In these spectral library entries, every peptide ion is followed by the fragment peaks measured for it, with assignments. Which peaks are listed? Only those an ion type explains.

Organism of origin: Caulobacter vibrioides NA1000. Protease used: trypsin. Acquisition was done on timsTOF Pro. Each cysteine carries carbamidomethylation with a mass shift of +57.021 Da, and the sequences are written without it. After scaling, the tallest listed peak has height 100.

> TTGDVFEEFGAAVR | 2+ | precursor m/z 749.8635
{242.114, 2.6} "b3-18", {274.102, 11.3} "internal TGD", {274.189, 3.9} "y2", {345.226, 10.0} "y3",
{357.140, 7.3} "b4-18", {375.149, 32.4} "b4", {406.162, 7.2} "internal FEE", {446.226, 19.6} "a5",
{456.210, 18.8} "b5-18", {473.284, 33.6} "y5", {474.221, 40.9} "b5", {593.292, 4.6} "a6",
{603.276, 10.6} "b6-18", {620.351, 43.8} "y6", {621.287, 9.2} "b6", {699.341, 2.8} "y13^2+",
{861.364, 4.3} "b8-18", {878.437, 59.3} "y8", {879.386, 5.3} "b8", {1025.505, 100.0} "y9",
{1124.574, 18.5} "y10", {1239.610, 7.5} "y11", {1296.613, 7.4} "a13", {1296.625, 8.7} "y12",
{1324.612, 3.3} "b13", {1498.715, 45.6} "precursor"
Estimated probability: 0.99

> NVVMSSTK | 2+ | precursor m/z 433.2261
{248.162, 4.1} "y2", {335.193, 16.8} "y3", {404.212, 5.3} "y4-18", {407.158, 6.4} "internal MSST",
{422.224, 60.1} "y4", {535.250, 7.1} "y5-18", {553.265, 82.0} "y5", {634.320, 12.8} "y6-18",
{652.334, 100.0} "y6"
Estimated probability: 0.99

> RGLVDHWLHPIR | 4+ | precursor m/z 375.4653
{288.200, 8.8} "y2", {299.218, 15.5} "a3", {385.256, 44.8} "y3", {522.314, 7.3} "y4",
{541.308, 100.0} "b5", {635.397, 13.6} "y5", {678.366, 59.2} "b6", {821.476, 20.8} "y6"
Estimated probability: 0.99